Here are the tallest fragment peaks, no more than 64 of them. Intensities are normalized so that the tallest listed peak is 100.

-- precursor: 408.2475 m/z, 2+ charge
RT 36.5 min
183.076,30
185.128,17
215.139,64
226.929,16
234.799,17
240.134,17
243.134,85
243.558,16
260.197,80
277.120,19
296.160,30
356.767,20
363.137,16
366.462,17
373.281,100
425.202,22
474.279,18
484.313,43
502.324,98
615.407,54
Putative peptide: ELAELLK
Confidence in the match: tentative, 45%
Next best: ELAEILK - tentative, 45%
The sequence fits with Ile and with Leu.
Precursor neutral mass: 814.480 Da
Matched peaks for the leading candidate:
183.076,30 unknown
185.128,17 internal-LA
215.139,64 a2
226.929,16 unknown
234.799,17 unknown
240.134,17 unknown
243.134,85 b2
243.558,16 unknown
260.197,80 y2
277.120,19 unknown
296.160,30 b3-H2O
356.767,20 unknown
363.137,16 unknown
366.462,17 unknown
373.281,100 y3
425.202,22 b4-H2O
474.279,18 unknown
484.313,43 y4-H2O
502.324,98 y4
615.407,54 unknown

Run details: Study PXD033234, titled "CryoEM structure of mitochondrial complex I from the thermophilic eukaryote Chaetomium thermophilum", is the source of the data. Origin (species): Thermochaetoides thermophila. The sample: material: purified mitochondrial complex I. Digestion of the proteins employed trypsin. Mass spectrometer Orbitrap Fusion Lumos, fragmentation HCD.